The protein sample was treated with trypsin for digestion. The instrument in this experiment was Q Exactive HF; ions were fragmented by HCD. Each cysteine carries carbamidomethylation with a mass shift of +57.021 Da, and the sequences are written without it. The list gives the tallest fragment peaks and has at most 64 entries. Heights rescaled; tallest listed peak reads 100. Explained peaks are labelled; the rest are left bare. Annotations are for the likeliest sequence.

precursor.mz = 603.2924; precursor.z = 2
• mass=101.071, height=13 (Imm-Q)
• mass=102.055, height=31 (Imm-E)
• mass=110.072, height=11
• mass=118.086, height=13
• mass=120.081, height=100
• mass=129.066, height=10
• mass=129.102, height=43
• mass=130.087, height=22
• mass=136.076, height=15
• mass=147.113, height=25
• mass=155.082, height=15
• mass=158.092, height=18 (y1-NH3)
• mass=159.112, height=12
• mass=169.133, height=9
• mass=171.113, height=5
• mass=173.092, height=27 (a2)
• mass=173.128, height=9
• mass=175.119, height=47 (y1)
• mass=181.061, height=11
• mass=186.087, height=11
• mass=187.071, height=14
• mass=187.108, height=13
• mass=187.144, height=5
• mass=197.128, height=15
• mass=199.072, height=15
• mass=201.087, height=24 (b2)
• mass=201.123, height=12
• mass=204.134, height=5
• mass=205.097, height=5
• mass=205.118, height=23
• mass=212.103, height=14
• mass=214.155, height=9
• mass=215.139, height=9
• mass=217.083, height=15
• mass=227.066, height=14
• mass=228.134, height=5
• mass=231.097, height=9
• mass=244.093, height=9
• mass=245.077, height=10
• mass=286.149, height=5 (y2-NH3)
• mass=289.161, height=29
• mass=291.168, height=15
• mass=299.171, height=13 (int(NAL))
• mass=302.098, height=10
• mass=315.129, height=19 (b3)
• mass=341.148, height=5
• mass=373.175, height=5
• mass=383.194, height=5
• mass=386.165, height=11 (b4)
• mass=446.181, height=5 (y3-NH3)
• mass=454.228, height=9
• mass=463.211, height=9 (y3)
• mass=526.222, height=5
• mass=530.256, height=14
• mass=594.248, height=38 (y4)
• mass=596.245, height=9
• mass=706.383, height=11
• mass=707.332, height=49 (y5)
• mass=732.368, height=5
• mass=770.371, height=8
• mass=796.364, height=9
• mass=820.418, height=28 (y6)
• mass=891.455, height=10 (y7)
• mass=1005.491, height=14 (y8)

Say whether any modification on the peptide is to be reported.
No, none to report.

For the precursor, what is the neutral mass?
Result 1204.570 Da; calc: (m/z − 1.00728) × 2.

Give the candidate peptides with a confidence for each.
AENALLMCQR (prob. 99%)

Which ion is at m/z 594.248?
The ion y4 accounts for m/z 594.248: the last 4 residues (MCQR), charge 1+.

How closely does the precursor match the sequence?
Against the calculated m/z of 603.2919, the error is +0.8 ppm.

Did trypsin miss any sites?
There are none.

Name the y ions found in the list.
y1, y3, y4, y5, y6, y7 and y8.